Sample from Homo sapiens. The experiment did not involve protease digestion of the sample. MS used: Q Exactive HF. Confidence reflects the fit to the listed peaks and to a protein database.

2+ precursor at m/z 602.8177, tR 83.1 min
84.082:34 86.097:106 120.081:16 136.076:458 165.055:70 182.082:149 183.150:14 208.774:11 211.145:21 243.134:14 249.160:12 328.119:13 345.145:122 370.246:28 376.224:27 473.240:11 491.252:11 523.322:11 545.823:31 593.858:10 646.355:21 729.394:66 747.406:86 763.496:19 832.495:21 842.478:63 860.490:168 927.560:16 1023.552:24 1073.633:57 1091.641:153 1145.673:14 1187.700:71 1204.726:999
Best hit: KQIFETIYY 99%
Elemental formula: C59H85N11O16
Error: +2.7 ppm
Bonds covered: 5 of 8
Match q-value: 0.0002
Protein match: Ribonucleoside-diphosphate reductase large subunit (RRM1, P23921)
Organism: Homo sapiens
Peak annotations:
84.082	K-NH3 immonium
86.097	L/I immonium
120.081	F immonium
136.076	Y immonium
182.082	y(1)+
345.145	y(2)+
370.246	b(3)+
491.252	internal-IFET
646.355	b(5)+
729.394	b(6)-H2O+
747.406	b(6)+
832.495	a(7)+
842.478	b(7)-H2O+
860.490	b(7)+
1023.552	b(8)+